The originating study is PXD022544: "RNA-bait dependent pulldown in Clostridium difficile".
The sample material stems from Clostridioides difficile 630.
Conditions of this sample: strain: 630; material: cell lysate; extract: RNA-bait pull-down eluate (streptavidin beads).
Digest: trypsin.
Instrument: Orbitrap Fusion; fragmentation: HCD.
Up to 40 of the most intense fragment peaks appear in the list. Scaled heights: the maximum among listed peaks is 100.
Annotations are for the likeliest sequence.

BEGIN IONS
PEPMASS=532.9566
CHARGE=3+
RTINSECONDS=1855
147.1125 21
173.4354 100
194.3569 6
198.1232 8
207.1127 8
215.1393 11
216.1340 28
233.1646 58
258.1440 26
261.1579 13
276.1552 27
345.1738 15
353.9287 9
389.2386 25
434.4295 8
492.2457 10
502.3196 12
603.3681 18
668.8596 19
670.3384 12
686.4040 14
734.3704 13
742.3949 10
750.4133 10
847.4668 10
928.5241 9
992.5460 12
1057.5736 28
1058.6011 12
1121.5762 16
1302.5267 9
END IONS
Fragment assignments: 147.1125 is y1+; 198.1232 is int SK-H2O; 215.1393 is int TL; 216.1340 is int SK; 233.1646 is a2+; 258.1440 is y2-H2O+; 261.1579 is b2+; 276.1552 is y2+; 345.1738 is int SKE; 389.2386 is y3+; 492.2457 is int FSKE; 502.3196 is y4+; 603.3681 is y5+; 668.8596 is y11++; 686.4040 is y6-CH4SO+; 734.3704 is b6+; 742.3949 is y12++; 750.4133 is y6+; 847.4668 is b7+; 992.5460 is y8+; 1057.5736 is y9-CH4SO+; 1121.5762 is y9+
Peptide candidates:
  LFSKEELM(ox)TLIEK [secure]
Chemical formula: C72H121N15O23S
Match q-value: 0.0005
Measured neutral mass: 1595.848 Da
Residues the ladder does not order: S3-K4